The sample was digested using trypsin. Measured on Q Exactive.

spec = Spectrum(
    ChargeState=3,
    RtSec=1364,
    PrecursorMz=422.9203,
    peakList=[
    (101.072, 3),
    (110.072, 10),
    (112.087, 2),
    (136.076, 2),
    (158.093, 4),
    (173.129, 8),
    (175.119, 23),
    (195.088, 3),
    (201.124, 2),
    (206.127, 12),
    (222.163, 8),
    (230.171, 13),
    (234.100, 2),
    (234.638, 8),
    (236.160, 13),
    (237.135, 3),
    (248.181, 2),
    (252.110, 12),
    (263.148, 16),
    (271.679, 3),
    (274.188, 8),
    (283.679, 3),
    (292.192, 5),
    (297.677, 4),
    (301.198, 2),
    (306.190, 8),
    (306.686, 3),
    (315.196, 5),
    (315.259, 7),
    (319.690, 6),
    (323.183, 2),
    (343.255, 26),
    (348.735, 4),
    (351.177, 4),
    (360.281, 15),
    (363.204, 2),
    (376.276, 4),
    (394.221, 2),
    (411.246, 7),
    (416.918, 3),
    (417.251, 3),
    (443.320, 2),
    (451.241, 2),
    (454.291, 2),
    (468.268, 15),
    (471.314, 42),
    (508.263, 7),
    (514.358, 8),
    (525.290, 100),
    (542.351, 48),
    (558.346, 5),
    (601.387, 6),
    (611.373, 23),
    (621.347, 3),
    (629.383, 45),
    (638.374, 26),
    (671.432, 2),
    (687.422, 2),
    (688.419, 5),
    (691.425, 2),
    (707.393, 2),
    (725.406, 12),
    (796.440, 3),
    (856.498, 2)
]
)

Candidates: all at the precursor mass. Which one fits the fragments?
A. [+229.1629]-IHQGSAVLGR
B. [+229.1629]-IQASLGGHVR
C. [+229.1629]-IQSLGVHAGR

The answer is B, [+229.1629]-IQASLGGHVR. b and y ion matches: 3 for A, 17 for B and 6 for C.

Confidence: firm
Fragment matches: [(101.07, "immonium Q"), (110.07, "immonium H"), (112.09, "immonium R-NH3"), (158.09, "y(1)-NH3"), (173.13, "internal-SL-CO"), (175.12, "y(1)"), (195.09, "internal-GH"), (201.12, "internal-SL"), (206.13, "y(3)^2"), (230.17, "cleaved tag"), (234.64, "y(4)^2"), (237.14, "internal-HV"), (252.11, "internal-GGH"), (263.15, "y(5)^2"), (274.19, "y(2)"), (315.26, "a(1)"), (319.69, "y(6)^2"), (343.26, "b(1)"), (351.18, "internal-GGHV"), (363.20, "y(7)^2"), (394.22, "y(3)-NH3"), (411.25, "y(3)"), (416.92, "parent-H2O^3"), (417.25, "parent-H2O^3 isotope"), (443.32, "a(2)"), (451.24, "y(4)-NH3"), (454.29, "b(2)-NH3"), (468.27, "y(4)"), (471.31, "b(2)"), (508.26, "y(5)-NH3"), (514.36, "a(3)"), (525.29, "y(5)"), (542.35, "b(3)"), (601.39, "a(4)"), (611.37, "b(4)-H2O"), (621.35, "y(6)-NH3"), (629.38, "b(4)"), (638.37, "y(6)"), (707.39, "y(7)-H2O"), (725.41, "y(7)"), (796.44, "y(8)")]